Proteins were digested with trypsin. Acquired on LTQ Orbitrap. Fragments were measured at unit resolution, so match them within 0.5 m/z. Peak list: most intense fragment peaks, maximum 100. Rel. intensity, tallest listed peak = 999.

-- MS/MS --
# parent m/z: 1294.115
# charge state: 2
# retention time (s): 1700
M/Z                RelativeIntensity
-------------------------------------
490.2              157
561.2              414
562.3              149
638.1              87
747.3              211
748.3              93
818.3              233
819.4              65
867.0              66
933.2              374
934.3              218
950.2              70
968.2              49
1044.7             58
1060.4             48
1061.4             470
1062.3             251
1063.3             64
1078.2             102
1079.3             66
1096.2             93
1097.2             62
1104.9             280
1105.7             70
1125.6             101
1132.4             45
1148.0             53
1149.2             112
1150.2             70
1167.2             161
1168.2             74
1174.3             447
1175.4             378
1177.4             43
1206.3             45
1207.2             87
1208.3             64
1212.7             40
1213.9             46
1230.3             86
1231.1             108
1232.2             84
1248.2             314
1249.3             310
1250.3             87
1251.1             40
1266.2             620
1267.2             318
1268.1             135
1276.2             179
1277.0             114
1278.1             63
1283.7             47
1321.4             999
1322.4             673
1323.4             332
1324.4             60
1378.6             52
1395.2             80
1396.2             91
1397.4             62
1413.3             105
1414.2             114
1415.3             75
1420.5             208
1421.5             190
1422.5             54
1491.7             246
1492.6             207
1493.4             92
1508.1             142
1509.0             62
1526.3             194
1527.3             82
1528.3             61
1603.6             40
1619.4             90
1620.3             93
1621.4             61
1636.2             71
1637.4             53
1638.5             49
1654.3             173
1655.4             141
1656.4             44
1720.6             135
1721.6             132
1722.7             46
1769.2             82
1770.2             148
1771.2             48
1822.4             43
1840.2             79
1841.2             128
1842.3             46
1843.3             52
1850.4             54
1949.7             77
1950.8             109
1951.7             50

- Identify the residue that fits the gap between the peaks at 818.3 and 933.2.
  They sit 114.9 apart, and that matches aspartate (D) (residue mass 115.0).

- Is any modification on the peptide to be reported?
  No.

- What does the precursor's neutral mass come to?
  Mass (neutral) 2586.215 Da, computed as (m/z − 1.00728) × 2.

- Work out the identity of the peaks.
  y4: 490.2
y5 +A: 561.2
y6 +W: 747.3
y7 +A: 818.3
y8 +D: 933.2
y9 +Q: 1061.4
y10 +L: 1174.3
y11 +F: 1321.4
y12 +V: 1420.5
y13 +A: 1491.7
y14 +Q: 1619.4
y15 +T: 1720.6
y17 +TQ: 1949.7
y20(2+) +QGD: 1125.6
b6: 638.1
b8 +TQ: 867.0
b9 +T: 968.2
b10 +Q: 1096.2
b11 +A: 1167.2
b12 +V: 1266.2
b13 +F: 1413.3
b14 +L: 1526.3
b15 +Q: 1654.3
b9-18: 950.2
b10-18: 1078.2
b11-18: 1149.2
b12-18: 1248.2
b13-17: 1396.2
y5 13C: 562.3
y6 13C: 748.3
y7 13C: 819.4
y8 13C: 934.3
y9 13C: 1062.3
b10 13C: 1097.2
b11 13C: 1168.2
y10 13C: 1175.4
b12-18 13C: 1249.3
b12 13C: 1267.2
y11 13C: 1322.4
b13-17 13C: 1397.4
b13 13C: 1414.2
y12 13C: 1421.5
y13 13C: 1492.6
b14 13C: 1527.3
y14 13C: 1620.3
b15 13C: 1655.4
y15 13C: 1721.6
y17 13C: 1950.8

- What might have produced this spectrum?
  SSYQGDTQTQAVFLQDAWAFAPR (0.99)

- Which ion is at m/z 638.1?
  Assignment for m/z 638.1: b6, i.e. the first 6 residues (SSYQGD), charge 1+.

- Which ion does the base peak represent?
  Ion: y11. m/z: 1321.4. Corresponds to the last 11 residues (FLQDAWAFAPR), charge 1+.

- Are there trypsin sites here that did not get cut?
  There are none.

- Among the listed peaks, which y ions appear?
  y4, y5, y6, y7, y8, y9, y10, y11, y12, y13, y14, y15, y17 and y20.